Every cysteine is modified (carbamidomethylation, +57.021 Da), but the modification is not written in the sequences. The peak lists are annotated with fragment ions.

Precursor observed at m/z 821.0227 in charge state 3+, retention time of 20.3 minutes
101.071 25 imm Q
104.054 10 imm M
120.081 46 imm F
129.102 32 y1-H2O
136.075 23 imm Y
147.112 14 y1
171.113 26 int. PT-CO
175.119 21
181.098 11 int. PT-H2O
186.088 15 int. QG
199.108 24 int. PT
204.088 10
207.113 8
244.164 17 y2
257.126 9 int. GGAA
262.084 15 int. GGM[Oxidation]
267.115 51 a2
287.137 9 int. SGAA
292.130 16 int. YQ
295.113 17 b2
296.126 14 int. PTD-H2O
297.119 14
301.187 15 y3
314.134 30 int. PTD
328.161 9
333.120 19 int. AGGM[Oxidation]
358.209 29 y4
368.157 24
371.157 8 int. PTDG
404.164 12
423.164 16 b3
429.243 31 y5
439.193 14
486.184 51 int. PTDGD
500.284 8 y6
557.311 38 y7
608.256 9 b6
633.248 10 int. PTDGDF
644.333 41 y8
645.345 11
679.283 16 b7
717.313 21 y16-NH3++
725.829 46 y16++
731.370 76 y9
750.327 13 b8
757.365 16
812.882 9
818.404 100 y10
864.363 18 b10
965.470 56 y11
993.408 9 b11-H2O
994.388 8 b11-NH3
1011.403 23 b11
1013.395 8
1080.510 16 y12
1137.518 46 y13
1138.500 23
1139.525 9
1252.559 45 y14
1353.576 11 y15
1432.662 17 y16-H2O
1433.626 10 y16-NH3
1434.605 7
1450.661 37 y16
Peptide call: MYQGGAAAGGM[Oxidation]PTDGDFSSSGAAGGPK [99%]
Mods: oxidation on M11; Calculated mass: 2460.0322 Da; Mass error: +5.7 ppm; Intensity explained: 86%; Measured neutral mass: 2460.046 Da; Residues the ladder does not order: M1-Y2, G4-A6

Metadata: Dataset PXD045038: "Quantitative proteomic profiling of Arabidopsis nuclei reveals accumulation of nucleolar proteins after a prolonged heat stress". Organism(s): Arabidopsis thaliana. Conditions of this sample: strain: Col-0; material: seedling nuclei; time: 15-day-old seedlings; medium: MS medium with 1% sucrose; extract: nuclear protein extract. The proteins underwent trypsin digestion. The instrument was Q Exactive Plus.